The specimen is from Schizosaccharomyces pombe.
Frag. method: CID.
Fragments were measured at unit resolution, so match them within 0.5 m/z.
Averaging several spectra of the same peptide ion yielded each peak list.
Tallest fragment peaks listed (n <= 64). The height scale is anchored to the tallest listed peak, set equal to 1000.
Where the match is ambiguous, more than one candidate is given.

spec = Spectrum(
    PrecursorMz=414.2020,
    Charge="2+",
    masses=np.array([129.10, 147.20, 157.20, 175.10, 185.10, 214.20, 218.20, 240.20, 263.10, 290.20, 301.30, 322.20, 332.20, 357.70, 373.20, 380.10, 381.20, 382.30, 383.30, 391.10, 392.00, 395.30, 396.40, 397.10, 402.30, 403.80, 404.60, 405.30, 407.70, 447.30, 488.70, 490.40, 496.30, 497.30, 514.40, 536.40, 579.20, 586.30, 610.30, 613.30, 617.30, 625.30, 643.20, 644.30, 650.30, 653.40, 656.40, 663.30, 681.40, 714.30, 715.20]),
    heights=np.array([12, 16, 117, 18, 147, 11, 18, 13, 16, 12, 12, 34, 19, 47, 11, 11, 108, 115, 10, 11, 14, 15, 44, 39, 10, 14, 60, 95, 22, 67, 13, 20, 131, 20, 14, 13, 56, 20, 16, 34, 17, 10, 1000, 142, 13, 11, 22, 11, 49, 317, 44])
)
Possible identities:
#1 LAM[Oxidation]DYAK, 99%
PTMs: oxidation on M3; Elemental formula: C36H58N8O12S; Protein's organism: Schizosaccharomyces pombe
Assigned peaks: 157.20: a2; 185.10: b2; 322.20: y5(2+); 357.70: y6(2+); 381.20: y3; 405.30: precursor-H2O(2+); 447.30: b4; 496.30: y4; 497.30: y4 isotope; 643.20: y5; 644.30: y5 isotope; 681.40: b6; 714.30: y6; 715.20: y6 isotope